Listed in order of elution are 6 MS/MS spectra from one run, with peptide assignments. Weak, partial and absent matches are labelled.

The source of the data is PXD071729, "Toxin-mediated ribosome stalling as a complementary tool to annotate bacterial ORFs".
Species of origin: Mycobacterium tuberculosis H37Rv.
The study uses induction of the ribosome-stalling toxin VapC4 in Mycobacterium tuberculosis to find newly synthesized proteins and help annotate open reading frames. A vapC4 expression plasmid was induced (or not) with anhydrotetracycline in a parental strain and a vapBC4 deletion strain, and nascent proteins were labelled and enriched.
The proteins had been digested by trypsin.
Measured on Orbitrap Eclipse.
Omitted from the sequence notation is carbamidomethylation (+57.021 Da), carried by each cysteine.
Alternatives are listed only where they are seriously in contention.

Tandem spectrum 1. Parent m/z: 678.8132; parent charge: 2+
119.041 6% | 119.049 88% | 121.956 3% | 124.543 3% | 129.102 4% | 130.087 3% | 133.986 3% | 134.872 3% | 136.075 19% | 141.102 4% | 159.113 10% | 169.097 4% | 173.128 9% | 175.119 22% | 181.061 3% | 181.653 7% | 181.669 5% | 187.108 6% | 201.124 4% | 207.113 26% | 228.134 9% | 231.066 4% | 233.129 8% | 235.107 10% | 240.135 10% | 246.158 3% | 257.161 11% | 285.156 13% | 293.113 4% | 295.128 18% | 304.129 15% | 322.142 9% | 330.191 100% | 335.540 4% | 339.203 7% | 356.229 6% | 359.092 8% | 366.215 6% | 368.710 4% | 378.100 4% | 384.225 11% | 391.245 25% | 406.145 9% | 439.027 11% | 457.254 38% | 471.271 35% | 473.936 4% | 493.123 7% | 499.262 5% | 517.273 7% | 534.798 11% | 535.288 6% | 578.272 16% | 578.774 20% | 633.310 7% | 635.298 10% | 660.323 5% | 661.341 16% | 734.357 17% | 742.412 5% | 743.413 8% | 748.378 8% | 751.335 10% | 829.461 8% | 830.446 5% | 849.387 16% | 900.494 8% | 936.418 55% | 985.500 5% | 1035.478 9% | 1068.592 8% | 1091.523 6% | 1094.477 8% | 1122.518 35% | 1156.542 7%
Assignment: AYSVSDTANAW[+15.9949]R, more likely than not
Explained peaks: 175.12 (y1); 633.31 (y5); 734.36 (y6); 849.39 (y7); 936.42 (y8); 1035.48 (y9); 1122.52 (y10); 235.11 (b2); 322.14 (b3); 304.13 (b3-H2O); 207.11 (a2); 136.08 (Y immonium)

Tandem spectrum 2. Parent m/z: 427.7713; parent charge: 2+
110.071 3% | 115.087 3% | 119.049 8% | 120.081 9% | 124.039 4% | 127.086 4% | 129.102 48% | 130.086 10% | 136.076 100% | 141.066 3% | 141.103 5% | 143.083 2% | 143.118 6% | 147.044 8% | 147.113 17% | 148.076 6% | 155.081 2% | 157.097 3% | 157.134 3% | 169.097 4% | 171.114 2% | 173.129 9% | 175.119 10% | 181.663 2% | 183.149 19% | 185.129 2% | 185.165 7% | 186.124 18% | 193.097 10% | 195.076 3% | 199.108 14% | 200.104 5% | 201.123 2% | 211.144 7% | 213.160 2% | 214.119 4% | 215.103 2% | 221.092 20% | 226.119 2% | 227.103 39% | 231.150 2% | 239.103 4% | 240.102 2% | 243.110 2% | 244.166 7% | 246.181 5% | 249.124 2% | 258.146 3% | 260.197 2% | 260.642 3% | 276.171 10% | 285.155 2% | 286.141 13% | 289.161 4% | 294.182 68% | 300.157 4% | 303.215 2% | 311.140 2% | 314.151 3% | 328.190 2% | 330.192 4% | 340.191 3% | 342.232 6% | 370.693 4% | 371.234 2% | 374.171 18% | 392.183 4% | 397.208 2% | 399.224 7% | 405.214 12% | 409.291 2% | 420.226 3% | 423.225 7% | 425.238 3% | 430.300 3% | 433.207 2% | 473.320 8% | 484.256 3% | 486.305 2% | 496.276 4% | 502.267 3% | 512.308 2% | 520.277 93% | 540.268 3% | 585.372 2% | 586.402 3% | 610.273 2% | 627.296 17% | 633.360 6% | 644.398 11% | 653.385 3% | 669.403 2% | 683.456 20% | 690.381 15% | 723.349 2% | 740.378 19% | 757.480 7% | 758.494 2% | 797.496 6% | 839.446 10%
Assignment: PLVDALVK, more likely than not
Explained peaks: 147.11 (y1); 246.18 (y2); 430.30 (y4); 644.40 (y6); 757.48 (y7); 211.14 (b2); 425.24 (b4); 496.28 (b5); 129.10 (y1-H2O); 130.09 (y1-NH3); 183.15 (a2)

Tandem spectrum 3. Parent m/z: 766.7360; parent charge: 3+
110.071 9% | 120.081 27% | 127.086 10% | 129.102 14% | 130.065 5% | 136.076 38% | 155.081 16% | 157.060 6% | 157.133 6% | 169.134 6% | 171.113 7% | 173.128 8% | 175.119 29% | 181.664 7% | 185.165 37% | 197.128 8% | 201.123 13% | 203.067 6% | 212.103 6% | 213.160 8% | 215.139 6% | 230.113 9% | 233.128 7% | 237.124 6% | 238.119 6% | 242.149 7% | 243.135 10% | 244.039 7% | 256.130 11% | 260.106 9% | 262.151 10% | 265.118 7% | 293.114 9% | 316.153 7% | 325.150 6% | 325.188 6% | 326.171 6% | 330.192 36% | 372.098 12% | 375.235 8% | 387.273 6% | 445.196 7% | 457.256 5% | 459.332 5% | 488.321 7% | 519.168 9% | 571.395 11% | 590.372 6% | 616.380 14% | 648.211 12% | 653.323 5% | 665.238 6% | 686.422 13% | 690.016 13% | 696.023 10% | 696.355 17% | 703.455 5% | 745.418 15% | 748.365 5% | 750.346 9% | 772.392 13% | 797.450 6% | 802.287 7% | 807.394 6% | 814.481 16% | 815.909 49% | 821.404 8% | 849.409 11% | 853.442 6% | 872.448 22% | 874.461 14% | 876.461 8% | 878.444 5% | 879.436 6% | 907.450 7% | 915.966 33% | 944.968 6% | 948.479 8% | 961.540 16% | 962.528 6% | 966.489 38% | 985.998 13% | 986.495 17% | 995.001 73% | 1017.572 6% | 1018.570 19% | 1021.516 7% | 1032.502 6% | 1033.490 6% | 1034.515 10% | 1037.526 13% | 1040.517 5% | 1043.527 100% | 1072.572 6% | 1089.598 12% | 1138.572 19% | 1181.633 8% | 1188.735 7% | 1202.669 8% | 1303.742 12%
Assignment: no reliable match

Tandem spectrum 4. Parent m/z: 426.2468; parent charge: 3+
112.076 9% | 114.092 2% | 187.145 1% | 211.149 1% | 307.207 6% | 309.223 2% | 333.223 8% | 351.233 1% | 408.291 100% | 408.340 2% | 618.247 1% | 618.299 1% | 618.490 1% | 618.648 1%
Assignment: unidentified

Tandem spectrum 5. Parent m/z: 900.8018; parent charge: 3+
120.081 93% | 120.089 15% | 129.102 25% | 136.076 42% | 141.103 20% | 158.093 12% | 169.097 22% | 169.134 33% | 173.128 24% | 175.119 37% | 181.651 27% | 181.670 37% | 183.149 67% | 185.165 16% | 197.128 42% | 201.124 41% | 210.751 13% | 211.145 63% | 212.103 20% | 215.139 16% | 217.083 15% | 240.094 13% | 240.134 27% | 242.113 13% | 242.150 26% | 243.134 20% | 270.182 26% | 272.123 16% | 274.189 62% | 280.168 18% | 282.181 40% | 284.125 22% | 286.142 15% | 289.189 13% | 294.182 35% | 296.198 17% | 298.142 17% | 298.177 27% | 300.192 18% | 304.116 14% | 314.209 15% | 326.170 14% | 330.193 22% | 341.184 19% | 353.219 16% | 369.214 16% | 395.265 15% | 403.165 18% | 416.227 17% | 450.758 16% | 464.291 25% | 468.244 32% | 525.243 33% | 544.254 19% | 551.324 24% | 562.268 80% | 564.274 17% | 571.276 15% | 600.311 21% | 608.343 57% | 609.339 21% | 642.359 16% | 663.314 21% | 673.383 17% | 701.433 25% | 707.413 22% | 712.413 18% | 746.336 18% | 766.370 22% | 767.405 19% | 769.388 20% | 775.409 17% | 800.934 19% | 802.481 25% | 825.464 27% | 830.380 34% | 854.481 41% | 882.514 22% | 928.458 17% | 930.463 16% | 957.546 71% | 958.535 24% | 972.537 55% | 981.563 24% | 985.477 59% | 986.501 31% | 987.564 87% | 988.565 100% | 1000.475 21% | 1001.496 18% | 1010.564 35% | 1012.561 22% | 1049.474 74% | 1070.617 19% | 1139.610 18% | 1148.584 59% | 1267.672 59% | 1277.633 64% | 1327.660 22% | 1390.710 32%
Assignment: LSVLLSDGPVVLFFYPAAM[+15.9949]TPGCTK with an M+1 precursor, highly likely
Explained peaks: 562.27 (y5); 663.31 (y6); 1049.47 (y10); 525.24 (y10²⁺); 201.12 (b2); 300.19 (b3); 981.56 (b10); 129.10 (y1-H2O); 544.25 (y5-H2O); 985.48 (y10-CH4SO); 282.18 (b3-H2O); 395.27 (b4-H2O); 173.13 (a2); 120.08 (F immonium); 136.08 (Y immonium)

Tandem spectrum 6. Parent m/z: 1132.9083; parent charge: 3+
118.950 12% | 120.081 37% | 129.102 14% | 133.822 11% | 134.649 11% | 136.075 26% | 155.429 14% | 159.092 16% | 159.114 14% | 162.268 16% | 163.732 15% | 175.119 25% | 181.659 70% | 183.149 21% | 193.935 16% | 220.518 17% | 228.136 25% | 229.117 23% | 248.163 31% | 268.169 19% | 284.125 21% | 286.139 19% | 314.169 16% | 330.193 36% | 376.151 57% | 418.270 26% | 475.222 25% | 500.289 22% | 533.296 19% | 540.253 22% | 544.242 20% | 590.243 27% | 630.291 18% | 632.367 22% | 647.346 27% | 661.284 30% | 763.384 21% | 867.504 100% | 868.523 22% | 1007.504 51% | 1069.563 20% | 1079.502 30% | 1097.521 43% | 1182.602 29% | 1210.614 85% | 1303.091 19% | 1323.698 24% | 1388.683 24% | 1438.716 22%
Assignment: AALDARPADESIIDSVQAAIFSFPYDVDAVTK with an M+1 precursor, highly likely
Explained peaks: 248.16 (y2); 418.27 (y4); 533.30 (y5); 632.37 (y6); 1007.50 (y9); 1388.68 (y12); 1097.52 (b11); 1210.61 (b12); 1323.70 (b13); 1438.72 (b14); 763.38 (b15²⁺); 129.10 (y1-H2O); 1069.56 (b21-NH3²⁺); 284.13 (int PAD); 286.14 (int VDA); 376.15 (int PYD); 475.22 (int PYDV); 661.28 (int PYDVDA); 120.08 (F immonium); 136.08 (Y immonium)